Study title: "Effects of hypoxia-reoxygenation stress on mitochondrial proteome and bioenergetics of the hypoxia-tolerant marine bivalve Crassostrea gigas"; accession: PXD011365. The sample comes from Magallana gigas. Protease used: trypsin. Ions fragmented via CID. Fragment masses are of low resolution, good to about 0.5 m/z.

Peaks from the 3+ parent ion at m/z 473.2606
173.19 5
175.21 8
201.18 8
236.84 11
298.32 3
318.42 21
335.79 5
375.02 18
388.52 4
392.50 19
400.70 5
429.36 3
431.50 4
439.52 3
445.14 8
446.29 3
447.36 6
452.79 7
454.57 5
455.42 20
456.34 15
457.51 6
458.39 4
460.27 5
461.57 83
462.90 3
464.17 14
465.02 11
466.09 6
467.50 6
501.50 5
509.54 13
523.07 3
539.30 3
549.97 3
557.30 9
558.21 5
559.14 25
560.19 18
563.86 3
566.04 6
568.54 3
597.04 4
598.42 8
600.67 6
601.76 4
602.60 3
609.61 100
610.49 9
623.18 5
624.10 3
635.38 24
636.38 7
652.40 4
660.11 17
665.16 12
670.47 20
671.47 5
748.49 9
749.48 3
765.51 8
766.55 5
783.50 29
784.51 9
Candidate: TVNEIIIYPAER
Posterior probability: 99%
Error: -0.9 ppm
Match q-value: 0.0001
Precursor neutral mass: 1416.760 Da
Order not fixed by the main ion series: T1-V2, N3-I5, P9-E11
Fragment ions: a(2) 173.19 | y(1) 175.21 | b(2) 201.18 | y(4)²⁺ 236.84 | y(5)²⁺ 318.42 | b(6)²⁺ 335.79 | y(6)²⁺ 375.02 | b(7)²⁺ 392.50 | b(5)-H2O 539.30 | b(5) 557.30 | y(10)²⁺ 609.61 | y(5) 635.38 | y(5) iso1 636.38 | b(6)-H2O 652.40 | b(6) 670.47 | b(6) iso1 671.47 | y(6) 748.49 | y(6) iso1 749.48 | b(7)-H2O 765.51 | b(7)-H2O iso1 766.55 | b(7) 783.50 | b(7) iso1 784.51